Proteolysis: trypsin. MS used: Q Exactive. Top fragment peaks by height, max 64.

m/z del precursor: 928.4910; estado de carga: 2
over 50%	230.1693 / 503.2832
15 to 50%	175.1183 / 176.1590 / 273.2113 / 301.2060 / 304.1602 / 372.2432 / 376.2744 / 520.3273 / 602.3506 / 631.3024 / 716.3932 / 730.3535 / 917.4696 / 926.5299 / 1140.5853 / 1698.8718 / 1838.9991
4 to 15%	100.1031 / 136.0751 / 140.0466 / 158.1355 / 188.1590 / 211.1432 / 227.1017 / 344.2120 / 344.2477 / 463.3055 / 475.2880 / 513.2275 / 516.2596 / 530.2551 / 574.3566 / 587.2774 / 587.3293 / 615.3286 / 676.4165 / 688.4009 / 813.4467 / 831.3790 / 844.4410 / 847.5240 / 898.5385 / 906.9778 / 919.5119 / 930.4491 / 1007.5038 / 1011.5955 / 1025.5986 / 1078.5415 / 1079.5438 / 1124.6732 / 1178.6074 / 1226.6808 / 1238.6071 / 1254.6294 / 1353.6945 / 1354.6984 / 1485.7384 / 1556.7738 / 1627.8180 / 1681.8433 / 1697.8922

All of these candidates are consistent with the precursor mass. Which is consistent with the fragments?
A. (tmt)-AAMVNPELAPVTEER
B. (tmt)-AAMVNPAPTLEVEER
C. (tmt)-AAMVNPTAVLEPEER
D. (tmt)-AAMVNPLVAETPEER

D ((tmt)-AAMVNPLVAETPEER). Matched fragment ions of the b and y series: 12 for A, 12 for B, 13 for C and 17 for D.

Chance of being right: 99%
Interpreted peaks:
175.1183 y1
304.1602 y2
530.2551 y4
631.3024 y5
831.3790 y7
930.4491 y8
1140.5853 y10
1254.6294 y11
1353.6945 y12
301.2060 b1
372.2432 b2
503.2832 b3
602.3506 b4
716.3932 b5
813.4467 b6
926.5299 b7
1025.5986 b8
513.2275 y4-NH3
273.2113 a1
344.2477 a2
475.2880 a3
574.3566 a4
688.4009 a5
898.5385 a7
211.1432 PL internal
227.1017 PE internal
230.1693 cleaved tag